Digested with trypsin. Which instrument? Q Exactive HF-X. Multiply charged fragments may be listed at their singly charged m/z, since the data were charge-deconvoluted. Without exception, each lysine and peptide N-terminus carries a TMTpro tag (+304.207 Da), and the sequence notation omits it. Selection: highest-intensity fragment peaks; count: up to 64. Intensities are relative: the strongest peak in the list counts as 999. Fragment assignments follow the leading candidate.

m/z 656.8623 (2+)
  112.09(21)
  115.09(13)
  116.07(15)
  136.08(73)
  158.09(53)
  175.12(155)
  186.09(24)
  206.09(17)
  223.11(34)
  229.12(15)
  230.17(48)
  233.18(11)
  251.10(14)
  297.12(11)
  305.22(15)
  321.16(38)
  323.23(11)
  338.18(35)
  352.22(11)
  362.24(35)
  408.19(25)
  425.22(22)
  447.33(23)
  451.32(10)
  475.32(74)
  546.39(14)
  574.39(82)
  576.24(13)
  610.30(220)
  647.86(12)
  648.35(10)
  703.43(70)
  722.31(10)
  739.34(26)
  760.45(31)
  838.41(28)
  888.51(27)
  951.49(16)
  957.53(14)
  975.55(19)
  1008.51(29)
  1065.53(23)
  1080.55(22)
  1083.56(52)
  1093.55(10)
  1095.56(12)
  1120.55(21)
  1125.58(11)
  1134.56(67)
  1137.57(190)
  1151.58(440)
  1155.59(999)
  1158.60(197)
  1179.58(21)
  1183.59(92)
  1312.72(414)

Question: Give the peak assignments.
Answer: {"y1 +R": 175.12, "y2 +Y": 338.18, "y3 +S": 425.22, "y5 +GQ": 610.30, "y6 +E": 739.34, "y7 +V": 838.41, "y8 +L": 951.49, "b1 +G": 362.24, "b2 +L": 475.32, "b3 +V": 574.39, "b4 +E": 703.43, "b5 +G": 760.45, "b6 +Q": 888.51, "b7 +S": 975.55, "y1-NH3": 158.09, "y2-NH3": 321.16, "y3-NH3": 408.19, "y6-NH3": 722.31, "b7-H2O": 957.53, "a2": 447.33, "a3": 546.39, "p-H2O(2+)": 647.86, "p-NH3(2+)": 648.35, "p": 1312.72, "imm. R-NH3": 112.09, "imm. Y": 136.08, "tag ion": 305.22}

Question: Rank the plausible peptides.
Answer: GLVEGQSYR (confidence 0.99)

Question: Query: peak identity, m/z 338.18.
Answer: m/z 338.18 represents y2, namely the last 2 residues (YR), charge 1+.

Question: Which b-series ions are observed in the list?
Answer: b1, b2, b3, b4, b5, b6 and b7.